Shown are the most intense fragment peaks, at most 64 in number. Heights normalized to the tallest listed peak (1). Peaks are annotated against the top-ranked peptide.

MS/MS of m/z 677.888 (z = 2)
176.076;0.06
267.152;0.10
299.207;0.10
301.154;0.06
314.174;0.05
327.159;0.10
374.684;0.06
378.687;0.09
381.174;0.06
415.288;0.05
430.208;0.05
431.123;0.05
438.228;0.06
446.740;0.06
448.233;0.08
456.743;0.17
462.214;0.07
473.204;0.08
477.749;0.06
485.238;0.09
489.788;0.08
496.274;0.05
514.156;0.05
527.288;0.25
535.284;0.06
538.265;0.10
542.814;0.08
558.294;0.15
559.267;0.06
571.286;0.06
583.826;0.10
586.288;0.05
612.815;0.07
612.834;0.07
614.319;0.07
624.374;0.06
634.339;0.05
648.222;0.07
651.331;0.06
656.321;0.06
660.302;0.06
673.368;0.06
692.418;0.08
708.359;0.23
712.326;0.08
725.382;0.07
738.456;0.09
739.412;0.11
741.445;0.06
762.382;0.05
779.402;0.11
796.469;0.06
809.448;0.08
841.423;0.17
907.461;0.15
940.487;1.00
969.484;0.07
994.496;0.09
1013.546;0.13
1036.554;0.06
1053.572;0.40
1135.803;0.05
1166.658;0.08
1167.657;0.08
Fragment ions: 415.288 [y4], 430.208 [b4], 558.294 [b5 +K], 841.423 [b8 +PDA], 940.487 [b9 +V], 1053.572 [b10 +I], 527.288 [b10++], 1166.658 [b11 +I], 583.826 [b11++], 1036.554 [b10-NH3], 496.274 [PDAVI internal], 1167.657 [b11 isotope]
Peptide candidates:
- MANLKPDAVIIVA, favoured

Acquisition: Enzyme: trypsin.